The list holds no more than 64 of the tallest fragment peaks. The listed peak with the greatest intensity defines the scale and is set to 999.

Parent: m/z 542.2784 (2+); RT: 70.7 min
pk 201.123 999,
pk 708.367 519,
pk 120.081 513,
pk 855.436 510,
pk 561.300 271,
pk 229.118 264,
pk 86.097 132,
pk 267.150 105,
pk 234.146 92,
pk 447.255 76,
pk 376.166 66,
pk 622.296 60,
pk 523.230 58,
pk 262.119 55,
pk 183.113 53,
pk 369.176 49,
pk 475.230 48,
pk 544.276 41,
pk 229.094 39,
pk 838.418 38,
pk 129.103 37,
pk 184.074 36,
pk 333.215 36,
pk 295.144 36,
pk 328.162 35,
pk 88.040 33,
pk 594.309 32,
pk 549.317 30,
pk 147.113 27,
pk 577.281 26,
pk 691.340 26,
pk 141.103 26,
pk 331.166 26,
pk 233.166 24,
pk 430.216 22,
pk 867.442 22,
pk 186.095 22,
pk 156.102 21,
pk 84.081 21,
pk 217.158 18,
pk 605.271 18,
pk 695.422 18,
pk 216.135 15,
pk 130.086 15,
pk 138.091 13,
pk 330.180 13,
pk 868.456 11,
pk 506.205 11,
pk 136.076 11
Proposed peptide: DLFFNNVSK
How sure: 0.99
PTMs: none
Chemical formula: C50H74N12O15
Matched intensity: 87%
Cleavages seen: 7 of 8
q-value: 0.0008
Protein match: Protein virilizer homolog (VIRMA, Q69YN4)
Taxon: Homo sapiens
Precursor neutral mass: 1082.542 Da
Labelled peaks: 201.123 a2+, 708.367 y6+, 120.081 imm(F), 855.436 y7+, 561.300 y5+, 229.118 b2+, 86.097 imm(L/I), 267.150 internal-FF-CO, 234.146 y2+, 447.255 y4+, 523.230 internal-FFNN, 262.119 internal-FN, 475.230 internal-FNNV, 544.276 y5-NH3+, 229.094 internal-NN, 838.418 y7-NH3+, 129.103 y1-H2O+, 333.215 y3+, 295.144 internal-FF, 328.162 internal-NNV, 88.040 a1+, 147.113 y1+, 691.340 y6-NH3+, 84.081 imm(K-NH3), 216.135 y2-H2O+, 130.086 y1-NH3+

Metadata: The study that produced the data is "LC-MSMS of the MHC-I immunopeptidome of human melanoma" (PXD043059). Sampled organism(s): Homo sapiens. Sample conditions: extract: MHC class I immunoprecipitated peptides. Undigested sample; no protease applied. Which instrument? orbitrap.